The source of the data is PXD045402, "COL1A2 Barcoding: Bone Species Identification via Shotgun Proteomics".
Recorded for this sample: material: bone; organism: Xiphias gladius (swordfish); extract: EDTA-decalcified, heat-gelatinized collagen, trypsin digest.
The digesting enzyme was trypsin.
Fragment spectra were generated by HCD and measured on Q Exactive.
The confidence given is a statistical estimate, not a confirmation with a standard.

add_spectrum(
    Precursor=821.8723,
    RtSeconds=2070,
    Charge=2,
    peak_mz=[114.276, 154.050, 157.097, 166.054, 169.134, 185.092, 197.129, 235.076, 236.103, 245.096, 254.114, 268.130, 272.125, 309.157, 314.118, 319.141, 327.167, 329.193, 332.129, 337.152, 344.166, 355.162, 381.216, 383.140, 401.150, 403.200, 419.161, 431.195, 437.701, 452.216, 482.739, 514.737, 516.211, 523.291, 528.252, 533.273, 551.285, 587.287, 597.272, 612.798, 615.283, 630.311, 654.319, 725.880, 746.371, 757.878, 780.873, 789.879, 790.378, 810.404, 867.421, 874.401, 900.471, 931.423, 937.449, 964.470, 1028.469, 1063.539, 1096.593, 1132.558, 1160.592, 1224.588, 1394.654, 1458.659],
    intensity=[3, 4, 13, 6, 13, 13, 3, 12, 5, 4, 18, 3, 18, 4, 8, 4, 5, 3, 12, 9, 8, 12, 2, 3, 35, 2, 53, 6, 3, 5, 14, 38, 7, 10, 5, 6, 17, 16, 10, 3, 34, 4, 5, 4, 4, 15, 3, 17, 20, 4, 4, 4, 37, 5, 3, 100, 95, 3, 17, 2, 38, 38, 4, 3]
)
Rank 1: SP(+15.99)AM(+15.99)PVPGPM(+15.99)GPM(+15.99)GPR
Confidence in the match: uncertain
Alternative assignments: SP(+15.99)AM(+15.99)PVPGPM(+15.99)GP(+15.99)MGPR - outside chance; SP(+15.99)AM(+15.99)PVPGP(+15.99)MGPM(+15.99)GPR - outside chance
Localization is not certain.
Precursor neutral mass: 1641.730 Da
What each peak is (top candidate): [(329.193, "y3"), (630.311, "y6"), (874.401, "y8"), (437.701, "y8^2+"), (931.423, "y9"), (1028.469, "y10"), (514.737, "y10^2+"), (1224.588, "y12"), (612.798, "y12^2+"), (272.125, "b3"), (419.161, "b4"), (516.211, "b5"), (615.283, "b6"), (867.421, "y9-CH4SO"), (964.470, "y10-CH4SO"), (482.739, "y10-CH4SO^2+"), (1063.539, "y11-CH4SO"), (1160.592, "y12-CH4SO"), (254.114, "b3-H2O"), (355.162, "b4-CH4SO"), (401.150, "b4-H2O"), (452.216, "b5-CH4SO"), (551.285, "b6-CH4SO"), (597.272, "b6-H2O"), (587.287, "a6"), (789.879, "precursor-CH4SO^2+"), (157.097, "internal P(+15.99)A-CO"), (169.134, "internal PV-CO"), (185.092, "internal P(+15.99)A"), (197.129, "internal PV"), (245.096, "internal M(+15.99)P"), (332.129, "internal P(+15.99)AM(+15.99)"), (344.166, "internal M(+15.99)PV"), (528.252, "internal P(+15.99)AM(+15.99)PV"), (790.378, "precursor-CH4SO^2+ M+1")]